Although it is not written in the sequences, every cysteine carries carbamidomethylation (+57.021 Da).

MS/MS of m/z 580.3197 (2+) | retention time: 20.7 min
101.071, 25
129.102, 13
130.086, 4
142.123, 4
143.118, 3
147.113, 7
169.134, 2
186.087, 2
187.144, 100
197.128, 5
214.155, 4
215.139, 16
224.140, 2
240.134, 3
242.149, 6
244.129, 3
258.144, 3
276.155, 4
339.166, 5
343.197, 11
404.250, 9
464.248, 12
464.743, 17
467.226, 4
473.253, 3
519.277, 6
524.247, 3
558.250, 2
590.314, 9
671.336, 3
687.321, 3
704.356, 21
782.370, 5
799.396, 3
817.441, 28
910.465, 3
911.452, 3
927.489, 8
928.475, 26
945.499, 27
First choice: TIQLNADKEK
How sure: almost certain, 99%
Molecular formula: C49H86N14O18 | Precursor mass error: +0.3 ppm | Intensity explained: 89% | Bond coverage: 8 of 9 | Residues whose order the peaks leave open: T1-I2
Fragment assignments: 101.071: imm. Q; 129.102: y1-H2O; 130.086: y1-NH3; 147.113: y1; 186.087: int(NA); 187.144: a2; 197.128: b2-H2O; 214.155: int(IQ-CO); 215.139: b2; 242.149: int(IQ); 244.129: int(DK); 258.144: y2-H2O; 276.155: y2; 343.197: b3; 404.250: y3; 464.248: y8-H2O²⁺; 464.743: y8-NH3²⁺; 473.253: y8²⁺; 519.277: y4; 590.314: y5; 704.356: y6; 817.441: y7; 927.489: y8-H2O; 928.475: y8-NH3; 945.499: y8

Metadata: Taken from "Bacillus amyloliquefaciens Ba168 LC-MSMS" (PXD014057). Taxonomy: Bacillus amyloliquefaciens. Recorded for this sample: strain: Ba168 (CGMCC 6462); material: culture supernatant proteins; medium: inorganic nitrogen medium (glucose, ammonium sulfate); time: 72 h; extract: ammonium sulfate precipitate, tryptic digest. Protein cleavage by trypsin. The peptides were measured on Q Exactive.